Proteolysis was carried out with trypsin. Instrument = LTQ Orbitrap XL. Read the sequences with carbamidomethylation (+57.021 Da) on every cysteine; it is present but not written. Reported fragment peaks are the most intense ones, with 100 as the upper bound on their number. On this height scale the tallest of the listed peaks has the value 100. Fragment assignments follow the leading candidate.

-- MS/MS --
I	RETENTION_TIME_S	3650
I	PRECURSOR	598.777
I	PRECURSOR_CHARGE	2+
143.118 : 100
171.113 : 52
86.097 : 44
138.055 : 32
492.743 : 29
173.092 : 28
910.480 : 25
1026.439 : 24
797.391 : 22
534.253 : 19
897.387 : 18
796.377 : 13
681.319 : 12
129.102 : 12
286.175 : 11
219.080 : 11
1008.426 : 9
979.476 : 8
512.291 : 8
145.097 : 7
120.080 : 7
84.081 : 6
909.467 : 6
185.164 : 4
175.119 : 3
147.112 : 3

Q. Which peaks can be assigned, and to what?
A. 84.08 = imm. K-NH3, 120.08 = imm. F, 129.10 = y1-H2O, 143.12 = a2, 147.11 = y1, 171.11 = b2, 534.25 = y5, 681.32 = y6, 897.39 = y8, 1008.43 = y9-H2O, 1026.44 = y9

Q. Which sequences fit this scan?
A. {"AVETDFSQDGK": "99%"}

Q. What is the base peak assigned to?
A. The ion observed at m/z 143.118 is a2. It represents the first 2 residues (AV), charge 1+, minus CO.